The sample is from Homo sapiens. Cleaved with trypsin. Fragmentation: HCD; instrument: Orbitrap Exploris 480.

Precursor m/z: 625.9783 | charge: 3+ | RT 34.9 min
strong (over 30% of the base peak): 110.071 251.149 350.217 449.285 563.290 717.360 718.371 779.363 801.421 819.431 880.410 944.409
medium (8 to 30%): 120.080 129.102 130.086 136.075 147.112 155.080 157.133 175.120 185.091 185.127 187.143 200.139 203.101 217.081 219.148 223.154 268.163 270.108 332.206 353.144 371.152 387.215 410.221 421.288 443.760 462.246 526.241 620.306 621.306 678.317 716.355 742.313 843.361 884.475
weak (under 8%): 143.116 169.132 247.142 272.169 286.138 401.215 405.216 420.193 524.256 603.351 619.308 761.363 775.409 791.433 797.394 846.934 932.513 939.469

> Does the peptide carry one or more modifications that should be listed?
Yes, the peptide has oxidation on M16.

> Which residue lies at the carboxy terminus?
R (arginine).

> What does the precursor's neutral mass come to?
With 1.00728 as the proton mass, (m/z − 1.00728) × 3 = 1874.913 Da.

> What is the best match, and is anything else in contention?
HLVVPGDTITTDTGFM(+15.99)R (0.99)

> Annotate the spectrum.
* 110.07 = immonium H
* 120.08 = immonium F
* 155.08 = int(PG)
* 175.12 = y1
* 185.09 = int(TT-H2O)
* 203.10 = int(TT)
* 217.08 = int(DT)
* 223.15 = a2
* 251.15 = b2
* 270.11 = int(PGD)
* 332.21 = b3-H2O
* 350.22 = b3
* 371.15 = int(PGDT)
* 401.22 = b8-H2O^2+
* 410.22 = b8^2+
* 421.29 = a4
* 449.29 = b4
* 462.25 = y4-CH4SO
* 526.24 = y4
* 563.29 = y5-CH4SO
* 620.31 = precursor-NH3^3+
* 678.32 = y6-CH4SO
* 742.31 = y6
* 779.36 = y7-CH4SO
* 791.43 = a8
* 801.42 = b8-H2O
* 819.43 = b8
* 843.36 = y7
* 880.41 = y8-CH4SO
* 932.51 = b9
* 944.41 = y8